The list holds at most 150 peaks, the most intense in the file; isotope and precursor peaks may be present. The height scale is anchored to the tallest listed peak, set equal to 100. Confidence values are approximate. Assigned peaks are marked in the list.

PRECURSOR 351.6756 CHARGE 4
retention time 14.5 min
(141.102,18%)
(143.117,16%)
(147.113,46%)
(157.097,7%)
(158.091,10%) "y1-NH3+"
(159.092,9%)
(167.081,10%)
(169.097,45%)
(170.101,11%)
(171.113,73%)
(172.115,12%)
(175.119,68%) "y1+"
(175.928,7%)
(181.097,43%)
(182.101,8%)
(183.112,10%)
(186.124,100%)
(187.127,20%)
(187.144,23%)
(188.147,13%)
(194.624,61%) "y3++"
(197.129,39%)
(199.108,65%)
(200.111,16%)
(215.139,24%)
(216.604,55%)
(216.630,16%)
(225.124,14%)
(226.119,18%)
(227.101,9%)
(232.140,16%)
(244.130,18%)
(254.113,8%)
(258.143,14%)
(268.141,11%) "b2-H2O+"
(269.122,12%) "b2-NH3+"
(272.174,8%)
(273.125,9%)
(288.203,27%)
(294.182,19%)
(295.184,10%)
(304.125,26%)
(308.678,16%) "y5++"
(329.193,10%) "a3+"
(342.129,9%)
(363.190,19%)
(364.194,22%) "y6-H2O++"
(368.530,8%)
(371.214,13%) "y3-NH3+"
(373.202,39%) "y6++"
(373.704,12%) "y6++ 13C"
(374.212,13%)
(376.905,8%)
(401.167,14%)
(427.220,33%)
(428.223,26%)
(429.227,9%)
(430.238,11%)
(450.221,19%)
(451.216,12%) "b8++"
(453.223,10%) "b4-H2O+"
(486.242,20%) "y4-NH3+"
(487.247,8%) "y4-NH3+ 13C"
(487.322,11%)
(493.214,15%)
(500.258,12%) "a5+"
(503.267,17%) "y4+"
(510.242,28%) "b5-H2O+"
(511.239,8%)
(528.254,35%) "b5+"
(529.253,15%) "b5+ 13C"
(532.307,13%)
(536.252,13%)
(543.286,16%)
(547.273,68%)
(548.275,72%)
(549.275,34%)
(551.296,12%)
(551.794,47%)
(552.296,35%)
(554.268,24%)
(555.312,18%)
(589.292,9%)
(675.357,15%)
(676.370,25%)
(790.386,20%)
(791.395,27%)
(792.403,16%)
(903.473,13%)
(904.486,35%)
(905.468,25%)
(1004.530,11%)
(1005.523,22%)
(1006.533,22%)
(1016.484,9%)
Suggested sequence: ERANGMELDGRR
ID confidence: 99%
Competing matches: none
Monoisotopic mass: 1402.6735 Da
Explained intensity: 20%
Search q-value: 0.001
Order not shown by the fragments: E1-G5, G10-R11

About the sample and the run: Organism of origin: Bos taurus. Proteolytic enzyme: trypsin. Acquisition details: instrument Q Exactive HF, fragmentation HCD.